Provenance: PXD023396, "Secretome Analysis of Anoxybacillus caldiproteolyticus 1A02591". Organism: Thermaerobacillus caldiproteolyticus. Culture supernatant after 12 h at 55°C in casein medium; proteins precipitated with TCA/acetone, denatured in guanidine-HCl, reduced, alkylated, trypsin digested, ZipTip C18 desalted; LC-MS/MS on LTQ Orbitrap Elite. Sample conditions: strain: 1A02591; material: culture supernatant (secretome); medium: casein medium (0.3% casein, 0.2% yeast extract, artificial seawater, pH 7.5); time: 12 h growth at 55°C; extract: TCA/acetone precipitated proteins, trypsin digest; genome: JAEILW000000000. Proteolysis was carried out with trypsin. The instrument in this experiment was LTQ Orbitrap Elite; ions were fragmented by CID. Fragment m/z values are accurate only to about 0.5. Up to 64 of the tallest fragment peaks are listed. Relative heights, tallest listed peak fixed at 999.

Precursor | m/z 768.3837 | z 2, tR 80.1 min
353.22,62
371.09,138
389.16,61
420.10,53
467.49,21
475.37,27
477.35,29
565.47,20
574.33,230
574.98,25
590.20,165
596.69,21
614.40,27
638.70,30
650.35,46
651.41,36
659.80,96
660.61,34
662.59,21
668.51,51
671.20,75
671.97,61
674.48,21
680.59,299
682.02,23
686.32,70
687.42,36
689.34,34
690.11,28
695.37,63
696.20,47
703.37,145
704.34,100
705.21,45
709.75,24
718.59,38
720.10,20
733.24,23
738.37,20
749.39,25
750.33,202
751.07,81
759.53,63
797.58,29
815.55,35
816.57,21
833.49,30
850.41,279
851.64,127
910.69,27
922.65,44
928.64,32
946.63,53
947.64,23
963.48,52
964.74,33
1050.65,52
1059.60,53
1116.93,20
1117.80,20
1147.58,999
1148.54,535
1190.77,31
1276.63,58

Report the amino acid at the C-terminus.
K (lysine).

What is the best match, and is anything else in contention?
ASTEPSLFIDDNVK 0.99

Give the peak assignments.
371.09 [b4-H2O], 389.16 [b4], 475.37 [y4], 574.33 [y10^2], 590.20 [y5], 680.59 [y12-H2O^2], 689.34 [y12^2], 703.37 [y6], 850.41 [y7], 963.48 [y8], 1050.65 [y9], 1147.58 [y10], 1148.54 [y10 isotope], 1276.63 [y11]

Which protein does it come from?
Probable succinyl-CoA:3-ketoacid coenzyme A transferase subunit B (HNR31_002148, A0A7V9Z779), residues 200 to 213.

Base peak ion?
Assignment for m/z 1147.58: y10, i.e. the last 10 residues (PSLFIDDNVK), charge 1+.

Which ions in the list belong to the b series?
b4.